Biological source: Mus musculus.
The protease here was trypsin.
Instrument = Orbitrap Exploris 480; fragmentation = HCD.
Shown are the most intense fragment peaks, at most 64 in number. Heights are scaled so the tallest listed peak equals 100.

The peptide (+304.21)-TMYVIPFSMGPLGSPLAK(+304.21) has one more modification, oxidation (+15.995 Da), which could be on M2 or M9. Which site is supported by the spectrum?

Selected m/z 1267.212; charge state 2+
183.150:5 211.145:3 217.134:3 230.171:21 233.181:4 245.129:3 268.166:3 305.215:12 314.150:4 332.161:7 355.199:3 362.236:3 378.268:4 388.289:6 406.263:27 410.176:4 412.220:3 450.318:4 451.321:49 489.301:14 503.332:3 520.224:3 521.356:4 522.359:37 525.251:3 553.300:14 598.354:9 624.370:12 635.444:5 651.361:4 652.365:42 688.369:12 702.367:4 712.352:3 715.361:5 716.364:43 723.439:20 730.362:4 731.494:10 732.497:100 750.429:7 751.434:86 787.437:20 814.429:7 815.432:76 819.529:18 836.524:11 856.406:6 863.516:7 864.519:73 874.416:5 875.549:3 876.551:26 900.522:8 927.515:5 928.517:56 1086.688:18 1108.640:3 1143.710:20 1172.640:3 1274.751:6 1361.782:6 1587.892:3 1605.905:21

The modification is placed on M2, which gives (+304.21)-TM(+15.99)YVIPFSMGPLGSPLAK(+304.21). Compatible with b3 at 716.364, b4 at 815.432 and b5 at 928.517: M2. Not compatible: M9.

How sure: firm
Labelled peaks: 183.150 = internal-IP-CO | 211.145 = internal-IP | 217.134 = internal-PF-CO | 245.129 = internal-PF | 268.166 = internal-GPL | 305.215 = tag ion | 314.150 = internal-PFS-H2O | 332.161 = internal-PFS | 355.199 = internal-PLGS | 378.268 = a1 | 406.263 = b1 | 410.176 = internal-M(+15.99)YV | 451.321 = y1 | 489.301 = b2-CH4SO | 520.224 = internal-PFSMG | 522.359 = y2 | 553.300 = b2 | 635.444 = y3 | 652.365 = b3-CH4SO | 688.369 = a3 | 716.364 = b3 | 732.497 = y4 | 751.434 = b4-CH4SO | 787.437 = a4 | 815.432 = b4 | 819.529 = y5 | 864.519 = b5-CH4SO | 876.551 = y6 | 900.522 = y15-H2O++ | 928.517 = b5 | 1086.688 = y8 | 1108.640 = b7-CH4SO | 1143.710 = y9 | 1172.640 = b7 | 1274.751 = y10 | 1361.782 = y11 | 1587.892 = y13-H2O | 1605.905 = y13